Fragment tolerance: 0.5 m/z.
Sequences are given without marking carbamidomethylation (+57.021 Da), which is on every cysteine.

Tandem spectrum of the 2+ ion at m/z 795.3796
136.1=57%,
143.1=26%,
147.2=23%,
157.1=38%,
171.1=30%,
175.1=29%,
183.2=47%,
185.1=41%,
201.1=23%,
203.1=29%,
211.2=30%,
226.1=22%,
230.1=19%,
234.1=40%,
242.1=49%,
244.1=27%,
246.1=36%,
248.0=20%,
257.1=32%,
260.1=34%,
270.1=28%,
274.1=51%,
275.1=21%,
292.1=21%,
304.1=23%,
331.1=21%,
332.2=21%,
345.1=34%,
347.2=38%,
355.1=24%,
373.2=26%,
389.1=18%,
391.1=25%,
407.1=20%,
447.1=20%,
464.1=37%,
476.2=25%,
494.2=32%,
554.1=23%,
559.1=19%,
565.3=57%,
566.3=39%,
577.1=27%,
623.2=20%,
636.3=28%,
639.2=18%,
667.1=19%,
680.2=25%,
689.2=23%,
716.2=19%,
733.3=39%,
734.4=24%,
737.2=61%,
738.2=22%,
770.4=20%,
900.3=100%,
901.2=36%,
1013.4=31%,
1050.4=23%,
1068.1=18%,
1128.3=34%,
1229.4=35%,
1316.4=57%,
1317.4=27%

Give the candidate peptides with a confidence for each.
ICSTDIYGDAFLSK
Posterior probability: 99%

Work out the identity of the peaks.
147.2: y(1), 234.1: y(2), 347.2: y(3), 494.2: y(4), 565.3: y(5), 680.2: y(6), 737.2: y(7), 900.3: y(8), 1013.4: y(9), 1128.3: y(10), 1229.4: y(11), 1316.4: y(12), 274.1: b(2), 577.1: b(5), 476.2: y(4)-H2O, 559.1: b(5)-H2O, 246.1: a(2), 136.1: imm(Y), 738.2: y(7) M+1, 901.2: y(8) M+1, 1317.4: y(12) M+1

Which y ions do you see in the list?
y1, y2, y3, y4, y5, y6, y7, y8, y9, y10, y11 and y12.

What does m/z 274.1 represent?
You are looking at b(2) at m/z 274.1, which corresponds to the first 2 residues (IC), charge 1+.